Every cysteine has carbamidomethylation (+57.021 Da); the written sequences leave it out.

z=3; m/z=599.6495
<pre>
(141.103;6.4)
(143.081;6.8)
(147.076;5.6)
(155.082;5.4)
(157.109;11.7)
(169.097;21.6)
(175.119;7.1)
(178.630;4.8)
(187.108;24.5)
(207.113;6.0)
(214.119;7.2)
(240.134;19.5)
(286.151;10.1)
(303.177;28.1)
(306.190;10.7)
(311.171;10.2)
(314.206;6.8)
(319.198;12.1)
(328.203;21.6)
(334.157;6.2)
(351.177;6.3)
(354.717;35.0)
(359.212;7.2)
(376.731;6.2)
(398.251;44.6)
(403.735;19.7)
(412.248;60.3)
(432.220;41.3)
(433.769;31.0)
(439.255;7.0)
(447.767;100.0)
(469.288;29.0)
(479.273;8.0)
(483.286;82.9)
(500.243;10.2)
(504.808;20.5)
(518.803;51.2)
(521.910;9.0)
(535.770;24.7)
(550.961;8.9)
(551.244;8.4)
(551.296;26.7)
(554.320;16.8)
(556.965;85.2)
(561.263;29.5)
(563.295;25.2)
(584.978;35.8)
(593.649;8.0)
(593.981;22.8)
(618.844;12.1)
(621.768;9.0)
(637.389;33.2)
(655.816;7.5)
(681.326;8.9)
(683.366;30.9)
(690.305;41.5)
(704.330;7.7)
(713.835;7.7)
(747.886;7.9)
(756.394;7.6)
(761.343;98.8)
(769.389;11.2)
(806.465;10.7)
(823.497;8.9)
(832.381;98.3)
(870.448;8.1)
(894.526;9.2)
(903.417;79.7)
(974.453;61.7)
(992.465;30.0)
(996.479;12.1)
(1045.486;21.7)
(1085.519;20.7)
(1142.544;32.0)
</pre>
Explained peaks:
y1	147.076
y2	303.177
y3	432.220
y4	561.263
y5	690.305
y6	761.343
y7	832.381
y8	903.417
y9	974.453
y10	1045.486
y11	1142.544
b2²⁺	157.109
b6²⁺	328.203
b7²⁺	376.731
b8	823.497
b8²⁺	412.248
b9	894.526
b9²⁺	447.767
b10²⁺	483.286
b11²⁺	518.803
b12²⁺	554.320
b13²⁺	618.844
b14²⁺	683.366
b15²⁺	747.886
y2-NH3	286.151
b6-H2O	637.389
b6-H2O²⁺	319.198
b8-NH3	806.465
b8-NH3²⁺	403.735
b9-NH3²⁺	439.255
prec-H2O³⁺	593.649
prec-NH3³⁺	593.981
int PA-CO	141.103
int AA	143.081
int PA	169.097
int AAA	214.119
int PAA	240.134
int PAAA	311.171
int RAVA	398.251
Interpretation: RRAVATPAAAAAEEERQ
Certainty: 0.99
PTMs: none
Theoretical neutral mass: 1795.9289 Da
Intensity explained: 68%
Backbone bonds with an ion: 12 of 16
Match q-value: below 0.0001
Precursor neutral mass: 1795.927 Da

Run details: MHC-II (I-Ab) complexes were immunoprecipitated with Y-3P antibody, acid-eluted and cleaned by SCX and C18 solid-phase extraction. Bacterial pellets were lysed in SDC and digested with Lys-C/trypsin. Nano-LC C18 reversed phase with positive-mode HCD DDA on a Q Exactive. No protease step here; the peptides were measured undigested. The peptides were measured on Q Exactive.